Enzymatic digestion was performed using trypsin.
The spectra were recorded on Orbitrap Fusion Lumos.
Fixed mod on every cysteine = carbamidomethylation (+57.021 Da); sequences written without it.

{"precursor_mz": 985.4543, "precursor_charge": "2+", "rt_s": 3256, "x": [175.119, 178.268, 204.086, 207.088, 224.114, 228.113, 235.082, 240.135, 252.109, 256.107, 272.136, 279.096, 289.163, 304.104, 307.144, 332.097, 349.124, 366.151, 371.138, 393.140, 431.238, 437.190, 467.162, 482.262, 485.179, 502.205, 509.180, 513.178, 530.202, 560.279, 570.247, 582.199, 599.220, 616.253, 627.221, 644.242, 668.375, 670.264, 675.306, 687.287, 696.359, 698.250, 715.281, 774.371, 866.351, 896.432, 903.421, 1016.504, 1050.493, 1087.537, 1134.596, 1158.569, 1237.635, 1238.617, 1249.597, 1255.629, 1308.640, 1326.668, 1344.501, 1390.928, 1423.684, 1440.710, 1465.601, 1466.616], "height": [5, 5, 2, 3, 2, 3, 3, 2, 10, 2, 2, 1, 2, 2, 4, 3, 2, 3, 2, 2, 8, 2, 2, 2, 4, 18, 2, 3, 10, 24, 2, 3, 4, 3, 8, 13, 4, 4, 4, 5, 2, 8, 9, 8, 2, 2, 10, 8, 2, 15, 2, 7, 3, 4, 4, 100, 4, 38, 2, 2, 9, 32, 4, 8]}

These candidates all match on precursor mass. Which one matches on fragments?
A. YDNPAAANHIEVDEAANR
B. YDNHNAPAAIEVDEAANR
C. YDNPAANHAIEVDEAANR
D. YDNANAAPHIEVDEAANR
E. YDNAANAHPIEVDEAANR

Answer B: YDNHNAPAAIEVDEAANR. Matched b and y ions stand at 10 for A, 18 for B, 11 for C, 10 for D and 10 for E.

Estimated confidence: 99%
Explained peaks: 175.119 (y1); 224.114 (internal NH-CO); 240.135 (internal APA); 252.109 (internal NH); 272.136 (y2-NH3); 279.096 (b2); 289.163 (y2); 366.151 (internal NHN); 393.140 (b3); 431.238 (y4); 437.190 (internal NHNA); 482.262 (internal PAAIE); 502.205 (a4); 513.178 (b4-NH3); 530.202 (b4); 560.279 (y5); 627.221 (b5-NH3); 644.242 (b5); 675.306 (y6); 687.287 (a6); 698.250 (b6-NH3); 715.281 (b6); 774.371 (y7); 866.351 (b8-NH3); 903.421 (y8); 1016.504 (y9); 1087.537 (y10); 1158.569 (y11); 1238.617 (y12-NH3); 1255.629 (y12); 1308.640 (y13-H2O); 1326.668 (y13); 1423.684 (y14-NH3); 1440.710 (y14)